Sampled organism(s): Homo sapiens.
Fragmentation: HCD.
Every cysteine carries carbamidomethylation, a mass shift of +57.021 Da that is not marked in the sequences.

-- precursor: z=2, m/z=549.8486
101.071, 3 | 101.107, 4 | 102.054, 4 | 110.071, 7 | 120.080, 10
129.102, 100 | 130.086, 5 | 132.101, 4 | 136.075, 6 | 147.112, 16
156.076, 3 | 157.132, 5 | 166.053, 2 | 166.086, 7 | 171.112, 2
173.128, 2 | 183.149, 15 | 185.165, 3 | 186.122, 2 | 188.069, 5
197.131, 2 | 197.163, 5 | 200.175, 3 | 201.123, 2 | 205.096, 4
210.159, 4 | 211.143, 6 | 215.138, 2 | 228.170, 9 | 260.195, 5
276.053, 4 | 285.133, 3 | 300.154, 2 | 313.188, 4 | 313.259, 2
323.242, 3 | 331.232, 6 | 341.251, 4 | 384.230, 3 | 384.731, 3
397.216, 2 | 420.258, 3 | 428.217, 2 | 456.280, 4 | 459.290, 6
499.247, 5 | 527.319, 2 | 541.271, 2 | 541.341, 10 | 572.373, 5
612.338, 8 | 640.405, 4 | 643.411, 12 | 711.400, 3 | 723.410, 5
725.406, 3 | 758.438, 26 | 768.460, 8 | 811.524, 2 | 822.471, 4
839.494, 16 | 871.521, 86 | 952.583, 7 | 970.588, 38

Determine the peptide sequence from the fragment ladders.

Precursor m/z 549.8486 at 2+ works out to 1097.683 Da neutral mass.

Here is the y series, read from the C-terminus and starting from water plus a proton (19.018):
y1 147.112: +128.094 = K
y2 260.195: +113.083 = L/I
y3 331.232: +71.037 = A
y4 459.290: +128.058 = Q
y5 572.373: +113.083 = L/I
y6 643.411: +71.038 = A
y7 758.438: +115.027 = D
y8 871.521: +113.083 = L/I
y9 970.588: +99.067 = V
Subtract the last y ion from the whole peptide (MH+): 128.10 = K

Reading the b ions from the N-terminus, with a proton (1.007) as the start:
b2 228.170: +227.163 = a gap consistent with K + V
b3 341.251: +113.081 = L/I
b4 456.280: +115.029 = D
b5 527.319: +71.039 = A
b6 640.405: +113.086 = L/I
b7 768.460: +128.055 = Q
b8 839.494: +71.034 = A
b9 952.583: +113.089 = L/I
Final b -> MH+ less water: 128.10 = K

KVLDALQAIK matches; calculated mass 1097.681 Da. The ladders do not distinguish L from I.

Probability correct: 99%
Peak annotations:
immonium Q 101.07
a1 101.11
y1-H2O 129.10
y1-NH3 130.09
y1 147.11
a2 200.18
b2-H2O 210.16
b2-NH3 211.14
b2 228.17
y2 260.20
internal LDA 300.15
internal ALQ 313.19
a3 313.26
b3-H2O 323.24
y3 331.23
b3 341.25
b7^2 384.73
b4 456.28
y4 459.29
b5 527.32
y5 572.37
b6 640.41
y6 643.41
y7 758.44
b7 768.46
b8-NH3 822.47
b8 839.49
y8 871.52
b9 952.58
y9 970.59